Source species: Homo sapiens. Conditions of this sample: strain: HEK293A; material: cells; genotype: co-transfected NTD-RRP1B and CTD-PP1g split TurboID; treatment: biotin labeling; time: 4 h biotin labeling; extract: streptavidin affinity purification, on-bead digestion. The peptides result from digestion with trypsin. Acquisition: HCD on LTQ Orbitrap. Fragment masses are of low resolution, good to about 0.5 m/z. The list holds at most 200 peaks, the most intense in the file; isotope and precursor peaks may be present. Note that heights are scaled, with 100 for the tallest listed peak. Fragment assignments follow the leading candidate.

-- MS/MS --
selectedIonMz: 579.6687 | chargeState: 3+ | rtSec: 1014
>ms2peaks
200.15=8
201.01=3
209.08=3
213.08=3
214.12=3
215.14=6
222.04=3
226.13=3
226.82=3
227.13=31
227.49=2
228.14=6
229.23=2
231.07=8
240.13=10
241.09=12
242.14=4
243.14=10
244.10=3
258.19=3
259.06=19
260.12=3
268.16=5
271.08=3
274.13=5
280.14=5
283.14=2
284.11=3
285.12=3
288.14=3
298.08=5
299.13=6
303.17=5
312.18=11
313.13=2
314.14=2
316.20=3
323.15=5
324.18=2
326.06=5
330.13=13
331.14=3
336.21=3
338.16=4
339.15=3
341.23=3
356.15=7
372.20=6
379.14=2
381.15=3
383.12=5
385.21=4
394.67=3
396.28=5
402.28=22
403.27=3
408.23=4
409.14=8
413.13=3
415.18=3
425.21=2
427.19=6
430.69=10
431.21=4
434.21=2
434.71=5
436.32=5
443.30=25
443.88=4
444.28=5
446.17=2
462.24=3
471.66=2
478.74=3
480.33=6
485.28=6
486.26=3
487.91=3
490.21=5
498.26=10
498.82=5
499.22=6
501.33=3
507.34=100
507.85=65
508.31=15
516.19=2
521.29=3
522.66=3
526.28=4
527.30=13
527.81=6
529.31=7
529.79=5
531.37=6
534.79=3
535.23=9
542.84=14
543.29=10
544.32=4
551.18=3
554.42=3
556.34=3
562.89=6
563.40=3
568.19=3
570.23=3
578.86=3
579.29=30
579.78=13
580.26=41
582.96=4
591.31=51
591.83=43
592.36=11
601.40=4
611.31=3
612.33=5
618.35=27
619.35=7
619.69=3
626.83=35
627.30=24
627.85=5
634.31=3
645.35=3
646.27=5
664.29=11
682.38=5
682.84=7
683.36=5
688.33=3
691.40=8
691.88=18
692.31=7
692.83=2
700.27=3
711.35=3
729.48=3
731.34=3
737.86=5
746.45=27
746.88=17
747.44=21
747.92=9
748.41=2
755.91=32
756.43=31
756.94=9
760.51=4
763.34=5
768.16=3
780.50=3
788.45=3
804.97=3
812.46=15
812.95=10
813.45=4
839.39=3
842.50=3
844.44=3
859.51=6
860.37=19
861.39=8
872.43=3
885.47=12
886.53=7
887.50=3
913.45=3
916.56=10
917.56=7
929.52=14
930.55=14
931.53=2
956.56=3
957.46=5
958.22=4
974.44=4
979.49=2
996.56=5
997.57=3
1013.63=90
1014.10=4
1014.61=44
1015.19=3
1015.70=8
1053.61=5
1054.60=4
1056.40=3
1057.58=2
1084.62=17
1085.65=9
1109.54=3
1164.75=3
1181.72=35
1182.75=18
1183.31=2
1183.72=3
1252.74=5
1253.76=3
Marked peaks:
mz,ion
303.17,y2
402.28,y3
531.37,y4
618.35,y5
746.45,y6
859.51,y7
916.56,y8
1013.63,y9
507.34,y9++
1084.62,y10
542.84,y10++
1181.72,y11
591.31,y11++
1252.74,y12
626.83,y12++
691.88,y13++
755.91,y14++
812.46,y15++
227.13,b2
485.28,b4
243.14,b4++
556.34,b5
746.88,y14-H2O++
430.69,b9-H2O++ or y7++
403.27,y3 isotope
619.35,y5 isotope
917.56,y8 isotope
1085.65,y10 isotope
1182.75,y11 isotope
1253.76,y12 isotope
Best hit: IIEEAPAPGIKSEVRK
ID confidence: very high
PTMs: none; Molecular formula: C77H133N21O24; Calculated mass: 1735.9832 Da; Matched intensity: 36%; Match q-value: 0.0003; Protein match: Methylcrotonoyl-CoA carboxylase subunit alpha, mitochondrial (MCCC1, Q96RQ3); Protein positions: 285-300; Organism: Homo sapiens; Observed mass: 1735.984 Da